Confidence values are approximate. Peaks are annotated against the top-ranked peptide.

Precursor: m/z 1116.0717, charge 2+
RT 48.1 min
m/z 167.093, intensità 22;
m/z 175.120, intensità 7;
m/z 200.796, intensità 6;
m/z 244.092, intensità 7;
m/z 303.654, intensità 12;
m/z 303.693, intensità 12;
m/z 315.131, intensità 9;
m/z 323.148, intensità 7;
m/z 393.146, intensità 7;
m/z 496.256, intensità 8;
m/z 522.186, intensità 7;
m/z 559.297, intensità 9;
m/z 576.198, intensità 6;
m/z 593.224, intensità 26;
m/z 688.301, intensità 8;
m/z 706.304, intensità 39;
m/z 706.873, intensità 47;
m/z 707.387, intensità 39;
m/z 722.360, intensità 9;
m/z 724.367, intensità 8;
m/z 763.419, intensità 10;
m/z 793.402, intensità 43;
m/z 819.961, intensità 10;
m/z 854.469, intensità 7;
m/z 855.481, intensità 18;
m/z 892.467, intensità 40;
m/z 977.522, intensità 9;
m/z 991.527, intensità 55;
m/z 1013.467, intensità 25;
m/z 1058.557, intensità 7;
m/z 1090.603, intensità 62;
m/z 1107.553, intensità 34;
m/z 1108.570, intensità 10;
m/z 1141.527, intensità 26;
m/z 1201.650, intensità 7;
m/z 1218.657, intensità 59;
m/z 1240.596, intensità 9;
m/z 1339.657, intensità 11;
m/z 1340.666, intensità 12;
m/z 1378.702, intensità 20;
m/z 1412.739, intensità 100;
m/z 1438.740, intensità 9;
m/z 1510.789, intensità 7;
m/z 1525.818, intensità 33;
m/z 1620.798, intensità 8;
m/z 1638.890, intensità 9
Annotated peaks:
y1	175.12
int. NE	244.09
int. NEA	315.13
int. H(cam)Q	323.15
b3	393.15
b4	522.19
y5	559.30
b5-NH3	576.20
b5	593.22
b6-H2O	688.30
b6	706.30
y12++	706.87
y6	722.36
y13++	763.42
y7	793.40
y14++	819.96
y15++	855.48
y8	892.47
y9	991.53
b8	1013.47
y18++	1058.56
y10	1090.60
precursor-NH3++	1107.55
b9	1141.53
y11-NH3	1201.65
y11	1218.66
b10	1240.60
b11	1339.66
b11 isotope	1340.67
y12	1412.74
b12	1438.74
y13	1525.82
y14	1638.89
Candidate: DYNEALIH(cam)QVVVAYQANAR 0.90
Molecular formula: C98H151N29O31 | Monoisotopic mass: 2230.1131 Da | Precursor error: +7.1 ppm | Backbone bonds with an ion: 14 of 18 | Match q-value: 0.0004 | Observed mass: 2230.129 Da | Stretches of unproven order: Y2-N3, Q15-A18

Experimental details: Sample origin: Burkholderia sp. H5.7(2011). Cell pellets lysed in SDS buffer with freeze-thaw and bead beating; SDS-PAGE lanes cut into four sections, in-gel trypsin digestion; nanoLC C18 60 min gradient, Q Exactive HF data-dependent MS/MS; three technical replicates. Recorded for this sample: strain: SRS-46; genome: SAMN08567954; material: cells; treatment: uranyl nitrate; dose: 1000 µM uranium; time: 1 day; medium: 4 M medium with 0.04% yeast extract. Proteins were digested with trypsin.